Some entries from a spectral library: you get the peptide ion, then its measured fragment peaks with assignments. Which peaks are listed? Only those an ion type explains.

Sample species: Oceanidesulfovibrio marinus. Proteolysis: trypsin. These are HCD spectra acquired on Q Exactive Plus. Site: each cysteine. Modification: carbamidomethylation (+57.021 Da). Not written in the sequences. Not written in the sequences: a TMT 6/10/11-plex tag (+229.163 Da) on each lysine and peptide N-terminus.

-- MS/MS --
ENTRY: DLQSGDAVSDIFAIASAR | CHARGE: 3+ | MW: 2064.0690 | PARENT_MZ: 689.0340
n;m/z;abundance;Annotation
1;120.081;93;immonium F
2;143.118;8;internal-AV-CO
3;145.061;5;internal-SG
4;158.093;6;y1-NH3
5;171.113;8;internal-AV
6;175.119;26;y1
7;187.071;4;internal-DA
8;187.107;7;internal-VS
9;203.066;5;internal-SD
10;219.113;7;internal-FA
11;230.170;30;intact tag
12;244.093;8;internal-GDA
13;246.156;13;y2
14;260.087;29;internal-SGD
15;284.124;7;internal-VSD-H2O
16;302.134;7;internal-VSD
17;316.150;6;internal-SDI
18;331.124;12;internal-SGDA
19;332.196;5;internal-IFA
20;333.188;35;y3
21;345.196;8;b1
22;387.201;8;y4-NH3
23;404.225;46;y4
24;447.223;20;internal-DIFA
25;458.281;15;b2
26;517.309;44;y5
27;586.340;51;b3
28;588.346;60;y6
29;673.368;11;b4
30;730.390;6;b5
31;735.414;95;y7
32;845.420;73;b6
33;848.499;24;y8
34;916.457;100;b7
35;963.526;22;y9
36;1015.524;17;b8
37;1050.557;74;y10
38;1149.627;8;y11
39;1217.585;34;b10
Est. probability: 99%

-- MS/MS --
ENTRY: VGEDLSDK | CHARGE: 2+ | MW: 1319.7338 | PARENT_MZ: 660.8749
n;m/z;abundance;Annotation
1;230.170;100;intact tag
2;301.243;15;a1
3;329.238;25;b1
4;376.275;89;y1
5;386.260;7;b2
6;487.305;3;a3
7;491.304;4;y2
8;515.305;10;b3
9;578.335;8;y3
10;602.332;3;a4
11;630.329;32;b4
12;651.864;7;precursor-H2O++
13;691.417;23;y4
14;743.409;5;b5
15;806.451;5;y5
16;830.444;4;b6
17;945.469;23;b7
18;992.511;17;y7
Est. probability: 99%

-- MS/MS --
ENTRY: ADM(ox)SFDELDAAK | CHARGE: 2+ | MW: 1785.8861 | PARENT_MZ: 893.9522
n;m/z;abundance;Annotation
1;230.170;11;intact tag
2;273.212;2;a1
3;301.207;4;b1
4;376.275;9;y1
5;388.238;5;a2
6;416.233;13;b2
7;447.312;3;y2
8;518.349;23;y3
9;586.303;1;b4-CH4SO
10;633.376;3;y4
11;746.461;3;y5
12;848.396;5;b6-CH4SO
13;861.951;100;precursor-CH4SO++
14;875.503;6;y6
15;884.944;4;precursor-H2O++
16;912.396;3;b6
17;977.441;1;b7-CH4SO
18;990.528;2;y7
19;1041.437;1;b7
20;1137.604;1;y8
21;1205.552;5;b9-CH4SO
22;1224.630;2;y9
23;1269.548;4;b9
24;1307.670;2;y10-CH4SO
25;1347.620;1;b11-CH4SO
26;1371.661;1;y10
Est. probability: 99%

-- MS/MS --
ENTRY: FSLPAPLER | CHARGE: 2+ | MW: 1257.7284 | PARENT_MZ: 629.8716
n;m/z;abundance;Annotation
1;102.055;11;immonium E
2;112.087;6;immonium R-NH3
3;120.081;19;immonium F
4;158.092;8;y1-NH3
5;175.119;100;y1
6;230.170;65;intact tag
7;286.151;5;y2-H2O
8;287.135;5;y2-NH3
9;340.186;6;internal-PLE
10;349.243;10;a1
11;377.238;25;b1
12;464.269;21;b2
13;497.272;10;y4-NH3
14;514.300;4;y4
15;549.362;5;a3
16;559.347;4;b3-H2O
17;577.356;22;b3
18;682.388;22;y6
19;745.444;26;b5
20;795.473;5;y7
21;882.504;15;y8
22;1084.625;8;b8
Est. probability: 99%